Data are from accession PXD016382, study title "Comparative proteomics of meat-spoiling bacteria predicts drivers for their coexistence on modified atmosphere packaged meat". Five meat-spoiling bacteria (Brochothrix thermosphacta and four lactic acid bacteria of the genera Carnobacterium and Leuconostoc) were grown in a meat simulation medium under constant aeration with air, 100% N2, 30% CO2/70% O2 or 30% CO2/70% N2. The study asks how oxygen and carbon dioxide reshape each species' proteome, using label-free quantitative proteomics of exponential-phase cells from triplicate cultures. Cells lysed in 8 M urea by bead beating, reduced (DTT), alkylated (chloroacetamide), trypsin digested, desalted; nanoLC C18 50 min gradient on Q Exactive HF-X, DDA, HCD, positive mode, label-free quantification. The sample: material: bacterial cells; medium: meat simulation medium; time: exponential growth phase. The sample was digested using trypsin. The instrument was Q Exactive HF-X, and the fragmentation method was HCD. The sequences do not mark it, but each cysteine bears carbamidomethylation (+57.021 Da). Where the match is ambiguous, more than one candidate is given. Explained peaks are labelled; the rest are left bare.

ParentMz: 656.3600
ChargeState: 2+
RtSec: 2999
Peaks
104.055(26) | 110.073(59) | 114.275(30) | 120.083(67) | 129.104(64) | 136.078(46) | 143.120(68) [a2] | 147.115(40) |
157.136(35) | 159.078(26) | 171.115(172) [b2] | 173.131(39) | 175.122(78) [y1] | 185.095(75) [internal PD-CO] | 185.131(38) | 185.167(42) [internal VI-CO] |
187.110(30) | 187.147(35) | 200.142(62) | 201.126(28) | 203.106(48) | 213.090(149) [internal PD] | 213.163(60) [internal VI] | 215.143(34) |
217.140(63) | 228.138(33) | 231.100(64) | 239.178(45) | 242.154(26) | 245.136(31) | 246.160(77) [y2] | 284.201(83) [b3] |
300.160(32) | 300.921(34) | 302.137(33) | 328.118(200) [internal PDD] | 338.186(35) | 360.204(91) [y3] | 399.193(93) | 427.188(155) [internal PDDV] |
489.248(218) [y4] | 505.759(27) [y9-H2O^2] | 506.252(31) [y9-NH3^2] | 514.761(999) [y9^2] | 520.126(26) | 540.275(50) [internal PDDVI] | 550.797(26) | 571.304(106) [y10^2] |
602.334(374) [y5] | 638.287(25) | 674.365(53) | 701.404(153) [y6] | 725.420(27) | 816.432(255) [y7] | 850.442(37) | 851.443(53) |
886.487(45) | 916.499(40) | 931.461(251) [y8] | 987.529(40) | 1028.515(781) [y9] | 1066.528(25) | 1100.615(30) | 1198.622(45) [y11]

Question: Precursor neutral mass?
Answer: It is 1310.705 Da, since (m/z − 1.00728) × 2 gives that value.

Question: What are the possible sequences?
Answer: LGLPDDVIENAR (prob. 99%)